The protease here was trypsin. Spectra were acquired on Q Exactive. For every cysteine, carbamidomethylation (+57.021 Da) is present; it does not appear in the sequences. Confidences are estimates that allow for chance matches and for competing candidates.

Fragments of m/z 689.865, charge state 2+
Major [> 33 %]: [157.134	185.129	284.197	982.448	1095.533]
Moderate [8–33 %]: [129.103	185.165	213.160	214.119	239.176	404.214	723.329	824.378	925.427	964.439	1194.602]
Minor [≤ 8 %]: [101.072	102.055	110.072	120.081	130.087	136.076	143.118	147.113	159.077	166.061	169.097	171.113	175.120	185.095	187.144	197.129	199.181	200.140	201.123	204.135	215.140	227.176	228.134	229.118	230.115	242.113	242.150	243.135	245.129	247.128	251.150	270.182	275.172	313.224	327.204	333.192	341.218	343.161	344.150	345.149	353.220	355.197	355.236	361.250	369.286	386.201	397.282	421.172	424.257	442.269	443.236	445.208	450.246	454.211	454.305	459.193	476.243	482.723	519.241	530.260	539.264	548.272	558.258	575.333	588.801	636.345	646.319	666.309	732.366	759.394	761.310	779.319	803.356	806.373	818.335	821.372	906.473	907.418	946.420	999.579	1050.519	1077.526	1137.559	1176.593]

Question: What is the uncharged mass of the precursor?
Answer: 1377.715 Da = 2 × (m/z − 1.00728).

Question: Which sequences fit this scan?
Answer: AIVIGTTGFDEAGK
Match confidence: secure

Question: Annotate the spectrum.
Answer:
147.113 → y1
204.135 → y2
275.172 → y3
404.214 → y4
519.241 → y5
666.309 → y6
723.329 → y7
824.378 → y8
925.427 → y9
982.448 → y10
1095.533 → y11
548.272 → y11²⁺
1194.602 → y12
185.129 → b2
284.197 → b3
397.282 → b4
454.305 → b5
129.103 → y1-H2O
130.087 → y1-NH3
386.201 → y4-H2O
806.373 → y8-H2O
907.418 → y9-H2O
454.211 → y9-H2O²⁺
964.439 → y10-H2O
482.723 → y10-H2O²⁺
1077.526 → y11-H2O
539.264 → y11-H2O²⁺
1176.593 → y12-H2O
588.801 → y12-H2O²⁺
157.134 → a2
369.286 → a4
143.118 → int. IG-CO
159.077 → int. GT
171.113 → int. IG
185.165 → int. IV-CO
213.160 → int. IV
270.182 → int. VIG
421.172 → int. TGFD
102.055 → imm E
120.081 → imm F

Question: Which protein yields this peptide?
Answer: 4-hydroxy-tetrahydrodipicolinate reductase (dapB, Q7N8W3), residues 98 to 111.

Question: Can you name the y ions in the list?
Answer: y1, y2, y3, y4, y5, y6, y7, y8, y9, y10, y11 and y12.

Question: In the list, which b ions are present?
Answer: b2, b3, b4 and b5.

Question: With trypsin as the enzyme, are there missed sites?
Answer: Count: 0.